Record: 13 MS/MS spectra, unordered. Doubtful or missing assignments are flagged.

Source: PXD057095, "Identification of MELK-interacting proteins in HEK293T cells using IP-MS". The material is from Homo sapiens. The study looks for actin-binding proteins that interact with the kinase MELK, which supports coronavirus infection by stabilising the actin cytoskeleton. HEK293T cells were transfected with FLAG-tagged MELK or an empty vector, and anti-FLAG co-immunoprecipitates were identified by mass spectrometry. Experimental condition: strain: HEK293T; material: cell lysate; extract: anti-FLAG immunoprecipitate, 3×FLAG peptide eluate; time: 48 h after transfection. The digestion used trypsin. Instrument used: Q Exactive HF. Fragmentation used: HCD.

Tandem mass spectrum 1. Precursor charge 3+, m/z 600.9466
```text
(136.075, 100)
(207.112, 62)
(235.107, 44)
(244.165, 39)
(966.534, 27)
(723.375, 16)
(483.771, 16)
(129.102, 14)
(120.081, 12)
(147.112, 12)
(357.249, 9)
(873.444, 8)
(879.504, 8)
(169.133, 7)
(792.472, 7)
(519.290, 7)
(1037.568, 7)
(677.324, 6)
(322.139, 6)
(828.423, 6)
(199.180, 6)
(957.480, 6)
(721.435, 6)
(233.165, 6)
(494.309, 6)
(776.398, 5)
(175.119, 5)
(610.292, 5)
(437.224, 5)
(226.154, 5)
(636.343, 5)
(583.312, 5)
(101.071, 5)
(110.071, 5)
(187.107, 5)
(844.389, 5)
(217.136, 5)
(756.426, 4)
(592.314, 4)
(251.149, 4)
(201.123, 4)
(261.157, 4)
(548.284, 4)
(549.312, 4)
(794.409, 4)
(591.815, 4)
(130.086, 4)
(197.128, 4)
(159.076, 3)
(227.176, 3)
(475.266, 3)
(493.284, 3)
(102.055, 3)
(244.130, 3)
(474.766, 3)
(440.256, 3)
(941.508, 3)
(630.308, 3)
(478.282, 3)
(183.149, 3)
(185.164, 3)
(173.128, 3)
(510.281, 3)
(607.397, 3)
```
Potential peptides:
* IMQDYNYPVEWQSK, 80%
* another sequence or form, 20%
Observed mass: 1799.818 Da
Ion assignments:
- Imm-Q, 101.071
- Imm-E, 102.055
- y(1)-H2O, 129.102
- y(1)-NH3, 130.086
- Imm-Y, 136.075
- y(1), 147.112
- a(2), 217.136
- y(7)++, 437.224
- y(4), 548.284
- y(5), 677.324
- y(6), 776.398
- y(13)++, 844.389
- y(7), 873.444

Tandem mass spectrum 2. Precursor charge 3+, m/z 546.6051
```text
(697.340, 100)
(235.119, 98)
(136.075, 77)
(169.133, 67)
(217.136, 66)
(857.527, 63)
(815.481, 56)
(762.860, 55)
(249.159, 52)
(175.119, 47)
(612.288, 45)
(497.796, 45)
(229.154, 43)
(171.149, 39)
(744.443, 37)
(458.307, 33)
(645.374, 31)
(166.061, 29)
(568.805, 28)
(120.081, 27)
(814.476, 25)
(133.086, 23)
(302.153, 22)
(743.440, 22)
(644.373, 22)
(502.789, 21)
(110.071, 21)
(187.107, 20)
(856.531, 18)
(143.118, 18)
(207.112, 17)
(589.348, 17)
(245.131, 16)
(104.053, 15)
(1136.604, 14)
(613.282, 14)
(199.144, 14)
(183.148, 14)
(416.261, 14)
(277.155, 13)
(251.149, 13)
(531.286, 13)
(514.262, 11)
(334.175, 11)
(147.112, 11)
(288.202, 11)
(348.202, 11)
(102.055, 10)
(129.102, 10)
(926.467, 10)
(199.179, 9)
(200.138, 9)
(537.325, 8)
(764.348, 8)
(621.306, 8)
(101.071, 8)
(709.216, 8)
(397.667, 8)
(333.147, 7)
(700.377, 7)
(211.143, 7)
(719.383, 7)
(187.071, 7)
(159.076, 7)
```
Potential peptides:
* IMGIPEEEQMGLLR with a sodium ion in place of a proton (+21.982 Da) (unlocalised), 90%
Source protein: Myosin-9 (MYH9, P35579)
Observed mass: 1636.793 Da
Ion assignments:
- Imm-Q, 101.071
- Imm-E, 102.055
- Imm-M, 104.053
- y(1), 175.119
- a(2), 217.136
- b(2), 245.131
- y(2), 288.202
- b(3), 302.153
- y(4), 458.307
- y(5), 589.348
- y(10)++, 612.288
- y(12)++, 697.340
- y(6)-NH3, 700.377
- y(13)++, 762.860

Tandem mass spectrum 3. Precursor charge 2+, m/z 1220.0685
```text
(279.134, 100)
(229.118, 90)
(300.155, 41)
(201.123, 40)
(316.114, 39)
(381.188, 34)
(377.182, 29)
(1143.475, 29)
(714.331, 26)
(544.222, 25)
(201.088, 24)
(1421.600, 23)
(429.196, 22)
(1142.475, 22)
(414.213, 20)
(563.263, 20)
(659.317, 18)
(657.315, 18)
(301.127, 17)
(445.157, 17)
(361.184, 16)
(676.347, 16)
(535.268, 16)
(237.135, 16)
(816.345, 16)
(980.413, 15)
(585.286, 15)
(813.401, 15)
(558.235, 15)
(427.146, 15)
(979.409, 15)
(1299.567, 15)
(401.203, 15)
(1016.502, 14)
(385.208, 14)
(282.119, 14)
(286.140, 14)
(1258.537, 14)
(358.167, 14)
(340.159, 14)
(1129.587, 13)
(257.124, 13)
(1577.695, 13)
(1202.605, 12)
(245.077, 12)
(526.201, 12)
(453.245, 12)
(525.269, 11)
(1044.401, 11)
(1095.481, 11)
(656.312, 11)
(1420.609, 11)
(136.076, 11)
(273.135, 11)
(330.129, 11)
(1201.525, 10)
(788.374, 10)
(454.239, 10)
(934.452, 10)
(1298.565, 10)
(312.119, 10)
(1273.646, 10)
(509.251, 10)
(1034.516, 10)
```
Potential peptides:
* EGFC[Carbamidomethyl]SAGVQTEAGVADLTWVGER, 60%
* another sequence or form, 40%
Observed mass: 2438.122 Da
Ion assignments:
- y(3), 361.184
- y(11), 1202.605
- y(12), 1273.646

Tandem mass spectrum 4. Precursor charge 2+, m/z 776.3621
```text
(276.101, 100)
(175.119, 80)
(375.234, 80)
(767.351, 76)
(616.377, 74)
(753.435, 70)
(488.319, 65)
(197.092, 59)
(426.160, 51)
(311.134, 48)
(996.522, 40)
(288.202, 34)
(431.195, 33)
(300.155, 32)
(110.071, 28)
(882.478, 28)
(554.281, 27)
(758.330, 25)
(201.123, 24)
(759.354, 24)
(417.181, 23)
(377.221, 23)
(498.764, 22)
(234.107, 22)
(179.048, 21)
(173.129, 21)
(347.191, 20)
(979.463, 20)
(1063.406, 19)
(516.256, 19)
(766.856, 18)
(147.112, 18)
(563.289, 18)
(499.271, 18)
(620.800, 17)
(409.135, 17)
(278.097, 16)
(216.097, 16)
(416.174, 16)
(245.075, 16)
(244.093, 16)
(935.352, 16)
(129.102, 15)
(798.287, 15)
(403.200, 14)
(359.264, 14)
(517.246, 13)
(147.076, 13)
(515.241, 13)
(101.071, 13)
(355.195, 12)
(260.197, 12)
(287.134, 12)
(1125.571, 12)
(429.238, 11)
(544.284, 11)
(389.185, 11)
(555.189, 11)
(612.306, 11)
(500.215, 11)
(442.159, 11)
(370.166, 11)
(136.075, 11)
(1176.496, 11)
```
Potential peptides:
* VDN[Ammonia-loss]DENEHQLSLR, 35%
* another sequence or form, 65%
Observed mass: 1550.710 Da
Ion assignments:
- Imm-Q, 101.071
- Imm-H, 110.071
- internal-LS-CO, 173.129
- y(1), 175.119
- b(2)-H2O, 197.092
- internal-LS, 201.123
- internal-EN-CO, 216.097
- internal-EN, 244.093
- internal-DE, 245.075
- y(2), 288.202
- y(3), 375.234
- y(6)++, 377.221
- b(4)-H2O, 409.135
- y(4), 488.319
- y(8)++, 498.764
- y(9)-H2O++, 554.281
- y(9)++, 563.289
- y(5), 616.377
- y(10)++, 620.800
- y(6), 753.435
- precursor-H2O++, 767.351
- y(7), 882.478
- y(8), 996.522
- y(9), 1125.571

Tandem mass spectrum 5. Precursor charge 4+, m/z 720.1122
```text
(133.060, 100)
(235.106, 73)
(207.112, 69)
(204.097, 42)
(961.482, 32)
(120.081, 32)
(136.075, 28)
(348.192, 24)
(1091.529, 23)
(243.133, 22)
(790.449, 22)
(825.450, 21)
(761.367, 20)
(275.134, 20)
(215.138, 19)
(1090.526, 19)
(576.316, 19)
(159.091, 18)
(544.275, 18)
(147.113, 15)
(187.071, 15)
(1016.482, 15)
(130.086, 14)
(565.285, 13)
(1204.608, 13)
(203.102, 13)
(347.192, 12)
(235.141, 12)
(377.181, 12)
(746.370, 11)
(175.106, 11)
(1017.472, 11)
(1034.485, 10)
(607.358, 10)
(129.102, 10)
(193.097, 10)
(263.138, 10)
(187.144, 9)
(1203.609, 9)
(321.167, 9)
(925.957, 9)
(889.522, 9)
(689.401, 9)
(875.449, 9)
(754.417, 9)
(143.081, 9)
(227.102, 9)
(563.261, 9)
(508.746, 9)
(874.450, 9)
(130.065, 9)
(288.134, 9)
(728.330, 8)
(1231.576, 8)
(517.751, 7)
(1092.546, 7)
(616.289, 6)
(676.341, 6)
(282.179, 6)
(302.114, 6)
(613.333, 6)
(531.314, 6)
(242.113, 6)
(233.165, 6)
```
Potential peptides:
* TTPPSVYPLAPGSAAQTN[Deamidated]SM[Oxidation]VTLGC[Carbamidomethyl]LVK, 65%
* TTPPSVYPLAPGSAAQ[Deamidated]TNSM[Oxidation]VTLGC[Carbamidomethyl]LVK, 15%
* TTPPSVYPLAP[Oxidation]GSAAQ[Deamidated]TNSMVTLGC[Carbamidomethyl]LVK, 10%
* another sequence or form, 10%
The fragments leave the site open.
Observed mass: 2876.420 Da
Ion assignments (first sequence):
- y(1)-H2O, 129.102
- y(1)-NH3, 130.086
- Imm-Y, 136.075
- y(1), 147.113
- a(2), 175.106
- b(2), 203.102
- internal-PGS, 242.113
- internal-PLA, 282.179
- internal-PPSVY, 544.275
- y(5), 576.316
- y(6), 689.401
- b(7), 746.370
- y(14)-NH3++, 761.367
- y(7), 790.449
- y(8), 889.522
- y(18)++, 925.957
- y(19)++, 961.482

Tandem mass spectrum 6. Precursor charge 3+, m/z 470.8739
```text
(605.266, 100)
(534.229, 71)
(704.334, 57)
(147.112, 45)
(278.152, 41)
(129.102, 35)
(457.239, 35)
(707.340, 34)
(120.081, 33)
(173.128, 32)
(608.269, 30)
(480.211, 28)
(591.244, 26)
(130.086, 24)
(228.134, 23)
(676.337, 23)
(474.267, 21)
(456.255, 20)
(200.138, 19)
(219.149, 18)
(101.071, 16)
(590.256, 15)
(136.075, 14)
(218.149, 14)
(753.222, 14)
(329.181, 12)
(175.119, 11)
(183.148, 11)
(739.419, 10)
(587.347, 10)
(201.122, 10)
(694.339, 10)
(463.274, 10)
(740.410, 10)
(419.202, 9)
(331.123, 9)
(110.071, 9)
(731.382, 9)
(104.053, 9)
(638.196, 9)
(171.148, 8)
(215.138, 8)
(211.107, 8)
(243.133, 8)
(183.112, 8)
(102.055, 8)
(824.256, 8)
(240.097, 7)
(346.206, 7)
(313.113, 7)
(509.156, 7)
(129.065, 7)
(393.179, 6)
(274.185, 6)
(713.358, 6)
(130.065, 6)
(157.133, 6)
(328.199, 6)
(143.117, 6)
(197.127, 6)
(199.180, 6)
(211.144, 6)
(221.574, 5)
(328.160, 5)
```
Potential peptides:
* LNDLEDALQQAK plus an iron(III) ion in place of three protons (+52.911 Da), site not determined, 90%
Source protein: Keratin, type II cytoskeletal 1 (KRT1, P04264)
Observed mass: 1409.600 Da
Ion assignments:
- Imm-Q, 101.071
- y(1)-H2O, 129.102
- y(1)-NH3, 130.086
- y(1), 147.112
- a(2), 200.138
- y(2)-NH3, 201.122
- b(2)-NH3, 211.107
- y(2), 218.149
- b(2), 228.134
- internal-QQA, 328.160
- y(3)-H2O, 328.199
- y(3)-NH3, 329.181
- y(3), 346.206
- y(4)-H2O, 456.255
- y(4)-NH3, 457.239
- y(4), 474.267
- y(5), 587.347
- b(5), 638.196
- b(6), 753.222
- b(7), 824.256

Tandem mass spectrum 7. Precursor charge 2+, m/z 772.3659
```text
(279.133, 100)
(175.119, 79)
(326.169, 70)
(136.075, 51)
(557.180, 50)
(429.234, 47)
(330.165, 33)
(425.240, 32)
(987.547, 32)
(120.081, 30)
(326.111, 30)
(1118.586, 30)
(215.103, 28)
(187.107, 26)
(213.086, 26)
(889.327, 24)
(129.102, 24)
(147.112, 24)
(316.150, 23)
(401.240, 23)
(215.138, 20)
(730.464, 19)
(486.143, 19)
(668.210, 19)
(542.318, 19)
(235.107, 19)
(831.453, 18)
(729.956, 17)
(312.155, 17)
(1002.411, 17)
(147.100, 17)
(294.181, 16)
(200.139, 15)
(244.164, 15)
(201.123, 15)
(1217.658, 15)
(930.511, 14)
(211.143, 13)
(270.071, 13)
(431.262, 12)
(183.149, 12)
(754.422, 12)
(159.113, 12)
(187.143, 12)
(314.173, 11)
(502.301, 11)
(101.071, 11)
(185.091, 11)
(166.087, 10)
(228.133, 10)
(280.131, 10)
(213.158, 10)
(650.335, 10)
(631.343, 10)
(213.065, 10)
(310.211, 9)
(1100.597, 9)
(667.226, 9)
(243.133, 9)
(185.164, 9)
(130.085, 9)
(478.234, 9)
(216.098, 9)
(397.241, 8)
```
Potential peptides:
* ITDVIIGFQAC[Carbamidomethyl]C[Trioxidation]R, 90%
Modified residues: carbamidomethylation on C11 and trioxidation on C12
Elemental formula: C64H106N18O22S2
Monoisotopic mass: 1542.7170 Da
Matched intensity: 38%
Bonds covered: 9 of 12
Source protein: Myosin-9 (MYH9, P35579)
Observed mass: 1542.717 Da
Ion assignments:
- Imm-Q, 101.071
- Imm-F, 120.081
- y(1), 175.119
- a(2), 187.143
- b(2), 215.138
- b(3)-H2O, 312.155
- internal-TDV, 316.150
- y(2), 326.111
- b(3), 330.165
- a(4), 401.240
- b(4), 429.234
- internal-IIGF, 431.262
- y(3), 486.143
- b(5), 542.318
- y(4), 557.180
- y(5)-NH3, 668.210
- y(7), 889.327
- b(9), 987.547
- y(8), 1002.411

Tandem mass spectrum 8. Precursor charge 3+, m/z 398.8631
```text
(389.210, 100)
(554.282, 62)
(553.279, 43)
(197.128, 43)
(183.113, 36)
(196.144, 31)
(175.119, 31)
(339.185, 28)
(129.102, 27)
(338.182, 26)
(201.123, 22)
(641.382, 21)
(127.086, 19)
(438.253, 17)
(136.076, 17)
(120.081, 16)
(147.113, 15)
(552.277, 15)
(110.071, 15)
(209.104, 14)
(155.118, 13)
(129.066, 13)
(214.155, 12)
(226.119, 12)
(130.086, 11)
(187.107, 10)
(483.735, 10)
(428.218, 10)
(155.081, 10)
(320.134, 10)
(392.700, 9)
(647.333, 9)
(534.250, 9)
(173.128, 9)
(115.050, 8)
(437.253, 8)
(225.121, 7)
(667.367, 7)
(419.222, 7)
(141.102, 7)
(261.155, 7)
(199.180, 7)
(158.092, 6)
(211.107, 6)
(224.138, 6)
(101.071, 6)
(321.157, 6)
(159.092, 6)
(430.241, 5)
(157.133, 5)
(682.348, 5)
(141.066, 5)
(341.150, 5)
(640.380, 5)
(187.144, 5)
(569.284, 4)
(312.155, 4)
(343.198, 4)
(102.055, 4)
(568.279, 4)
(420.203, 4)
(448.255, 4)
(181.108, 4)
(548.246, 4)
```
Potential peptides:
* D[Dehydrated]LEAHIDSANK, 45%
* DLE[Dehydrated]AHIDSANK, 30%
* another sequence or form, 25%
The fragments leave the site open.
Observed mass: 1193.567 Da
Ion assignments (first sequence):
- Imm-E, 102.055
- Imm-H, 110.071
- y(1)-H2O, 129.102
- y(1)-NH3, 130.086
- y(1), 147.113
- a(2), 183.113
- b(2), 211.107
- y(2), 261.155
- a(3), 312.155
- y(7)++, 392.700
- y(4), 419.222
- y(8)++, 428.218
- y(9)-H2O++, 483.735
- y(5), 534.250
- b(5), 548.246
- y(6), 647.333

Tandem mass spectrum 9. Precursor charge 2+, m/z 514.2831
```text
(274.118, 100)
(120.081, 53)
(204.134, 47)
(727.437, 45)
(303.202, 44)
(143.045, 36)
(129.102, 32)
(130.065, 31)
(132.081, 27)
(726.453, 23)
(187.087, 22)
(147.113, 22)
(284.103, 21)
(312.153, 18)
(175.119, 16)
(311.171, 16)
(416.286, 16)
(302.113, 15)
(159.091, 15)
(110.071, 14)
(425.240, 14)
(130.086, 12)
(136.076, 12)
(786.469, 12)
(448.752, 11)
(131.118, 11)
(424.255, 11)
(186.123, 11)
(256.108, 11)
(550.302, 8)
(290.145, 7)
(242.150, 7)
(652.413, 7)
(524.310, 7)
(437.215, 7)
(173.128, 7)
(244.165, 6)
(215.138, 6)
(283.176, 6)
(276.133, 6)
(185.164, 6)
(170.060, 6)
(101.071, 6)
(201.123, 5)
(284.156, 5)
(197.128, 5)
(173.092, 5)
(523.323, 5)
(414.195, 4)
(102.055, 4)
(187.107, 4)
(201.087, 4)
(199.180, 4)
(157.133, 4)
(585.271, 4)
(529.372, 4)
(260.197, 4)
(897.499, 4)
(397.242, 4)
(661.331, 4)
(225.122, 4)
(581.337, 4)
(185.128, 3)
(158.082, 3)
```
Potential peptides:
* DWNT[Dehydrated]LIVGK, 70%
* D[Dehydrated]WNTLIVGK, 20%
The fragments leave the site open.
Source protein: Protein arginine N-methyltransferase 5 (PRMT5, O14744)
Observed mass: 1026.552 Da
Ion assignments (first sequence):
- y(1)-H2O, 129.102
- y(1)-NH3, 130.086
- y(1), 147.113
- Imm-W, 159.091
- y(2)-H2O, 186.123
- y(2)-NH3, 187.107
- y(2), 204.134
- a(2), 274.118
- b(2)-H2O, 284.103
- b(2), 302.113
- y(3), 303.202
- internal-NT[Dehydrated]L, 311.171
- y(4), 416.286
- internal-NT[Dehydrated]LI, 424.255
- y(5), 529.372
- y(7), 726.453

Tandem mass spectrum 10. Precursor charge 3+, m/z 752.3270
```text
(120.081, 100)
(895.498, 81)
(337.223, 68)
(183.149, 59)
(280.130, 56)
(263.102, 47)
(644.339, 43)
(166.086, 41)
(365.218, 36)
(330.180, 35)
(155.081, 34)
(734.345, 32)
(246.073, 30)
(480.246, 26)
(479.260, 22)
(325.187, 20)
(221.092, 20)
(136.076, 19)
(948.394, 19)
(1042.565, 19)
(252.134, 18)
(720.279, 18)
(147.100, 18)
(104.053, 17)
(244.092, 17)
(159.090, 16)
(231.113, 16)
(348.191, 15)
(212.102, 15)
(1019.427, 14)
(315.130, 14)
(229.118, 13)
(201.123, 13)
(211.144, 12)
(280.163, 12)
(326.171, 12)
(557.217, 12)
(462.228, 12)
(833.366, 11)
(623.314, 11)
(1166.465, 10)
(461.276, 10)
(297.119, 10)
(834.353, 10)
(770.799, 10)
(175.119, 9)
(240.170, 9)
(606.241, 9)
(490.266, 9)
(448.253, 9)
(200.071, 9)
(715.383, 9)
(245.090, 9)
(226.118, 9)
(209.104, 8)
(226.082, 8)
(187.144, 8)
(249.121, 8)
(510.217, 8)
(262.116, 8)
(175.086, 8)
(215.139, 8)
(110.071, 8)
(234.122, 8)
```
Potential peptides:
* NPTDEYLDAM[Oxidation]MNEAPGPINF, 90%
* NPTDEYLDAMM[Oxidation]NEAPGPINF, 10%
The fragments leave the site open.
Modified residues: oxidation on M10
Elemental formula: C97H143N23O35S2
Monoisotopic mass: 2253.9558 Da
Matched intensity: 45%
Bonds covered: 12 of 19
Source protein: Myosin regulatory light chain 12A (MYL12A, P19105)
Observed mass: 2253.959 Da
Termini: one end was not made by the enzyme
Ion assignments (first sequence):
- Imm-M, 104.053
- Imm-F, 120.081
- Imm-Y, 136.076
- y(1), 166.086
- b(2), 212.102
- internal-APG, 226.118
- internal-PGP, 252.134
- y(2)-H2O, 262.116
- y(2)-NH3, 263.102
- y(2), 280.130
- internal-NEA-H2O, 297.119
- internal-NEA, 315.130
- internal-PIN, 325.187
- internal-PGPI, 365.218
- internal-PGPIN, 479.260
- y(4), 490.266
- b(5), 557.217
- internal-PTDEY, 606.241
- y(6), 644.339
- y(7), 715.383
- b(6), 720.279
- b(7), 833.366
- b(8), 948.394
- b(9), 1019.427
- b(10), 1166.465

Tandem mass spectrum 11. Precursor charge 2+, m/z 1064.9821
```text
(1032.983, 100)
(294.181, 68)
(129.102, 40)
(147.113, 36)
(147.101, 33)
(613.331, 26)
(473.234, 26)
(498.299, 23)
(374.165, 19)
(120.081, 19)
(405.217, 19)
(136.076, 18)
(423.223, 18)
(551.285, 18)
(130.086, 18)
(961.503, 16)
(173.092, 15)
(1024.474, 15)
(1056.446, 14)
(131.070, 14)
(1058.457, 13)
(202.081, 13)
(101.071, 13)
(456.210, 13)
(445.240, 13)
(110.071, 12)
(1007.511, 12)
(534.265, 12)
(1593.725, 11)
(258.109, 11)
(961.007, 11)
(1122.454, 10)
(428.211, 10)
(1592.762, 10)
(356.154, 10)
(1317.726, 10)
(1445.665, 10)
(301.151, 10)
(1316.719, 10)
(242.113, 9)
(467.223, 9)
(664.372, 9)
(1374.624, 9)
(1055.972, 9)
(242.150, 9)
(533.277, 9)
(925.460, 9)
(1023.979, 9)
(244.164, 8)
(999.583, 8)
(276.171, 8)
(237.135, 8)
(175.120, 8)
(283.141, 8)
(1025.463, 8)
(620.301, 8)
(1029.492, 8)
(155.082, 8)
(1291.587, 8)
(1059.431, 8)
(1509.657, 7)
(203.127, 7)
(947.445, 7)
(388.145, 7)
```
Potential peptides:
* ATSNVFAM[Oxidation]FDQSQIQEFK with a sodium ion in place of a proton (+21.982 Da) (unlocalised), 90%
Observed mass: 2127.950 Da
Ion assignments:
- Imm-Q, 101.071
- Imm-F, 120.081
- y(1)-H2O, 129.102
- y(1)-NH3, 130.086
- y(1), 147.113
- b(2)-H2O, 155.082
- b(2), 173.092
- b(3)-H2O, 242.113
- y(2)-H2O, 276.171
- internal-SNV-H2O, 283.141
- y(2), 294.181
- internal-SNV, 301.151
- b(4)-H2O, 356.154
- b(4), 374.165
- y(3), 423.223
- a(5), 445.240
- b(5)-NH3, 456.210
- b(5), 473.234
- y(4), 551.285
- b(6), 620.301
- y(8), 1007.511
- precursor-CH4SO++, 1032.983
- precursor-H2O++, 1055.972
- b(10)-CH4SO, 1058.457
- b(10), 1122.454
- y(10), 1291.587
- y(11)-CH4SO, 1374.624
- y(12)-CH4SO, 1445.665
- y(12), 1509.657

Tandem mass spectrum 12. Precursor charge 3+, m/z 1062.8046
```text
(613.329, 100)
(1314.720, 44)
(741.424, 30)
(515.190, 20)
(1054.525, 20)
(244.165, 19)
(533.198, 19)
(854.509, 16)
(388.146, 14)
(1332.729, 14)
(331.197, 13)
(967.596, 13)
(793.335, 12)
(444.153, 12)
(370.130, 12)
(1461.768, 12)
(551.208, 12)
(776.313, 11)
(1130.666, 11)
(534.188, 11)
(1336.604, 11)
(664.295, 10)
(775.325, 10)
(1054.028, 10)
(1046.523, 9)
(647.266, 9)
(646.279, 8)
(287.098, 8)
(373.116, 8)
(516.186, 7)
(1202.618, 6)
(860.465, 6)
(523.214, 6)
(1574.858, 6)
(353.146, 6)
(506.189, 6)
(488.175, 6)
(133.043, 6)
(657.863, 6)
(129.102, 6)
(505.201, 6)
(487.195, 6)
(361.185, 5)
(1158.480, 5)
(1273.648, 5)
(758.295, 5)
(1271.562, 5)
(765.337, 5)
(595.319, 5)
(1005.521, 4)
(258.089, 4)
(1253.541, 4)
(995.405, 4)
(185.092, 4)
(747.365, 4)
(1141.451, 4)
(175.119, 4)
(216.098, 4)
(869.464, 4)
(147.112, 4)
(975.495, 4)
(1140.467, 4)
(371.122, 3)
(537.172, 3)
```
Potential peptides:
* DPC[Carbamidomethyl]AAPNEGFC[Carbamidomethyl]SAGVQTEAGVADLTWVGER plus a sodium ion in place of a proton (+21.982 Da), site not determined, 40%
* another sequence or form, 60%
Observed mass: 3185.392 Da
Ion assignments:
- Imm-C(cam), 133.043
- y(1), 175.119
- a(2), 185.092
- y(3), 361.185
- b(3), 373.116
- b(4), 444.153
- a(5), 487.195
- b(5), 515.190
- y(6), 747.365
- y(7), 860.465
- y(8), 975.495
- y(9), 1046.523
- y(11), 1202.618
- y(12), 1273.648
- y(25)++, 1336.604

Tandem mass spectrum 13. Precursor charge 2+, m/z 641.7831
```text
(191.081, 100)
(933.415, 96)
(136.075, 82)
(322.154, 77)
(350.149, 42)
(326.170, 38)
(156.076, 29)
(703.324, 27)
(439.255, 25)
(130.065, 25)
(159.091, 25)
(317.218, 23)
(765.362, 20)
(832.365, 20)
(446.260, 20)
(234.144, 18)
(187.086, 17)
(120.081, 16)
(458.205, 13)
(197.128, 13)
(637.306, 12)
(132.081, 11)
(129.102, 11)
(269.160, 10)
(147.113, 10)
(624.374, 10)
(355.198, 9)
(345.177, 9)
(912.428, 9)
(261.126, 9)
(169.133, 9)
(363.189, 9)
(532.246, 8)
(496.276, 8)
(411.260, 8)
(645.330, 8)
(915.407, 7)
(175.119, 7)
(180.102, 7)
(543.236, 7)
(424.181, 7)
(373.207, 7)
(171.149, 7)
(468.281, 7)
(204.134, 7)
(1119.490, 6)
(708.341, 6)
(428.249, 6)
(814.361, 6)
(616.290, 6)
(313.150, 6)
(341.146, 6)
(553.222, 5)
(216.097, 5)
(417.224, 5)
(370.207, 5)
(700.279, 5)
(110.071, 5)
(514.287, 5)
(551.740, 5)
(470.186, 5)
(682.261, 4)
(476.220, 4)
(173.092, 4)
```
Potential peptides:
* YWTESN[Ammonia-loss]GVESK, 70%
* another sequence or form, 30%
Observed mass: 1281.552 Da
Ion assignments:
- y(1)-H2O, 129.102
- Imm-Y, 136.075
- y(1), 147.113
- Imm-W, 159.091
- y(2), 234.144
- a(2), 322.154
- internal-SN[Ammonia-loss]GV, 341.146
- y(3)-H2O, 345.177
- b(2), 350.149
- y(3), 363.189
- y(9)-H2O++, 458.205
- y(10)-NH3++, 551.740
- y(6), 616.290
- y(7), 703.324
- y(8)-H2O, 814.361
- y(8), 832.365
- y(9)-H2O, 915.407
- y(9), 933.415
- y(10), 1119.490